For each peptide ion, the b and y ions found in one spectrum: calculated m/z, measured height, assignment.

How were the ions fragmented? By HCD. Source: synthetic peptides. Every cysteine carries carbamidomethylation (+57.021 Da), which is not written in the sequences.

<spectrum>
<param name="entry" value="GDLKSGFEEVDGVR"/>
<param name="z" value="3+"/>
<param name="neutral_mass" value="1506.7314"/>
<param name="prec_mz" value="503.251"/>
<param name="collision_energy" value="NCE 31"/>
<mzs>173.056 175.119 223.622 273.156 274.187 286.140 331.209 414.235 417.703 446.236 501.267 545.304 558.288 611.807 668.349 674.347 705.357 803.389 834.399 963.442 1094.511</mzs>
<intensities>9 14 1 6 3 2 69 2 1 100 2 49 7 7 4 31 16 5 13 16 4</intensities>
<annotation>"b2" "y1" "y4^2" "y5^2" "y2" "b3" "y3" "b4" "b8^2" "y4" "b5" "y5" "b6" "y11^2" "y12^2" "y6" "b7" "y7" "b8" "b9" "y10"</annotation>
</spectrum>

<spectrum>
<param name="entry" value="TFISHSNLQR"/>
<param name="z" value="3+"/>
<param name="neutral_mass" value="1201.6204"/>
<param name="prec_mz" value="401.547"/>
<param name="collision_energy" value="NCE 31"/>
<mzs>175.119 249.123 303.178 377.701 416.262 421.217 477.759 530.305 551.294 617.337 754.395 841.427</mzs>
<intensities>16 10 7 72 8 60 18 24 6 100 19 32</intensities>
<annotation>"y1" "b2" "y2" "y6^2" "y3" "y7^2" "y8^2" "y4" "y9^2" "y5" "y6" "y7"</annotation>
</spectrum>

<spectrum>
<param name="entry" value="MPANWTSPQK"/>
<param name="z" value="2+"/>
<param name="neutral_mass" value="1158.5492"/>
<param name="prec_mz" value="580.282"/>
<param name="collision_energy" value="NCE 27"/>
<mzs>147.113 229.101 275.171 300.138 372.224 414.181 459.256 514.762 560.304 600.260 701.308 746.383 860.426 931.463 1013.451 1028.516</mzs>
<intensities>9 8 2 13 20 6 13 100 17 4 2 16 26 36 3 39</intensities>
<annotation>"y1" "b2" "y2" "b3" "y3" "b4" "y4" "y9^2" "y5" "b5" "b6" "y6" "y7" "y8" "b9" "y9"</annotation>
</spectrum>

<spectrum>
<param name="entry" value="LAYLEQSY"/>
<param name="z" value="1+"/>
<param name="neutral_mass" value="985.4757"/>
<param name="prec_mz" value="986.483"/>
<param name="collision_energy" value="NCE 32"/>
<mzs>182.081 185.128 269.113 348.192 397.172 461.276 590.318 718.377 805.409</mzs>
<intensities>20 18 18 100 9 13 12 5 4</intensities>
<annotation>"y1" "b2" "y2" "b3" "y3" "b4" "b5" "b6" "b7"</annotation>
</spectrum>

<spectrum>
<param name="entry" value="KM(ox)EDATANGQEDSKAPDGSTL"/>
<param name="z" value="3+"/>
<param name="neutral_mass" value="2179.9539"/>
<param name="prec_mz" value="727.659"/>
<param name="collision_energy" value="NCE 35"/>
<mzs>132.102 233.150 276.138 320.182 346.650 382.168 405.180 439.190 467.700 520.207 531.730 589.283 591.244 596.251 624.291 660.320 692.292 761.328 763.329 788.415 796.846 831.384 875.447 877.372 934.393 990.474 1025.437 1062.452 1119.516 1191.495 1306.522 1393.554</mzs>
<intensities>58 100 12 3 4 4 13 8 34 25 3 87 42 8 10 31 65 3 66 9 11 3 19 25 16 29 3 9 18 4 3 3</intensities>
<annotation>"y1" "y2" "b2" "y3" "b6^2" "b7^2" "b3" "b8^2" "b9^2" "b4" "b10^2" "y6" "b5" "b11^2" "y12^2" "y7" "b6" "b14^2" "b7" "y8" "b15^2" "y17^2" "y9" "b8" "b9" "y10" "b20^2" "b10" "y11" "b11" "b12" "b13"</annotation>
</spectrum>

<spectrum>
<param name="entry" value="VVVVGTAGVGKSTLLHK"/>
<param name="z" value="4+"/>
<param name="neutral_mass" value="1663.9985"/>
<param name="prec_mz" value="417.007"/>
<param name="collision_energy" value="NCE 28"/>
<mzs>147.113 199.144 255.674 284.172 298.213 347.213 397.256 404.575 413.761 442.272 454.302 491.806 510.340 520.317 555.350 555.835 606.359 611.388 634.870 684.404 698.420 826.515 883.536 1039.626</mzs>
<intensities>9 70 2 17 13 4 7 2 2 23 4 7 5 46 3 35 8 5 100 32 17 4 17 4</intensities>
<annotation>"y1" "b2" "y4^2" "y2" "b3" "y10^3" "y3" "y12^3" "y7^2" "y8^2" "b5" "y9^2" "y4" "y10^2" "b6" "y11^2" "y12^2" "y5" "y13^2" "y14^2" "y6" "y7" "y8" "y10"</annotation>
</spectrum>

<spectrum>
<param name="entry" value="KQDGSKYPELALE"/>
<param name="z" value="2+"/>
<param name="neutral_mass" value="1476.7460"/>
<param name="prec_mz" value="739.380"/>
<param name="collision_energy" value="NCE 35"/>
<mzs>148.060 257.161 261.145 332.182 372.188 404.203 429.209 445.266 452.730 516.241 517.251 553.790 573.793 609.312 611.304 644.336 665.854 671.361 675.333 807.400 834.424 904.452 1033.495 1049.551 1106.573 1146.579 1217.616 1221.600</mzs>
<intensities>62 20 100 7 31 7 3 5 7 28 30 3 34 56 2 36 11 34 11 57 8 3 18 3 5 16 26 7</intensities>
<annotation>"y1" "b2" "y2" "y3" "b3" "b7^2" "b4" "y4" "b8^2" "b5" "b9^2" "y10^2" "b10^2" "b11^2" "y11^2" "b6" "b12^2" "y6" "y12^2" "b7" "y7" "b8" "b9" "y9" "y10" "b10" "b11" "y11"</annotation>
</spectrum>

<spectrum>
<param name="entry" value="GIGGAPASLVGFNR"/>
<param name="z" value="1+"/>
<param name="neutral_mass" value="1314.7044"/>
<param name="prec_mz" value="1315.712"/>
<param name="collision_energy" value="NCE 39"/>
<mzs>171.113 175.119 228.134 285.156 289.162 356.193 436.230 493.252 524.283 592.320 611.315 705.404 724.399 792.436 960.526 1088.585</mzs>
<intensities>11 100 16 12 18 31 17 41 9 24 14 12 8 15 28 10</intensities>
<annotation>"b2" "y1" "b3" "b4" "y2" "b5" "y3" "y4" "b7" "y5" "b8" "y6" "b9" "y7" "y9" "y11"</annotation>
</spectrum>

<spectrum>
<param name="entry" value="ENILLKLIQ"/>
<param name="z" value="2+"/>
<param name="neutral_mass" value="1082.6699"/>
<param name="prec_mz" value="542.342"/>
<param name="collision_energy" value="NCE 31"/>
<mzs>147.076 244.093 260.160 357.177 501.340 614.424 727.508 824.524 840.592 937.608</mzs>
<intensities>95 82 16 36 43 92 100 22 19 20</intensities>
<annotation>"y1" "b2" "y2" "b3" "y4" "y5" "y6" "b7" "y7" "b8"</annotation>
</spectrum>

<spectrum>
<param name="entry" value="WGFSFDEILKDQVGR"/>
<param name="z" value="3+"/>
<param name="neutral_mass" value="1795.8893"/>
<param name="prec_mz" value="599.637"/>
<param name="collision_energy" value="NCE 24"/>
<mzs>232.140 244.108 331.209 351.698 391.176 408.240 459.267 464.782 529.304 574.294 586.817 660.351 702.389 703.867 777.402 805.912 815.473</mzs>
<intensities>4 26 4 9 6 4 4 2 9 11 13 26 9 64 62 100 4</intensities>
<annotation>"y2" "b2" "y3" "y6^2" "b3" "y7^2" "y4" "y8^2" "y9^2" "y5" "y10^2" "y11^2" "y6" "y12^2" "y13^2" "y14^2" "y7"</annotation>
</spectrum>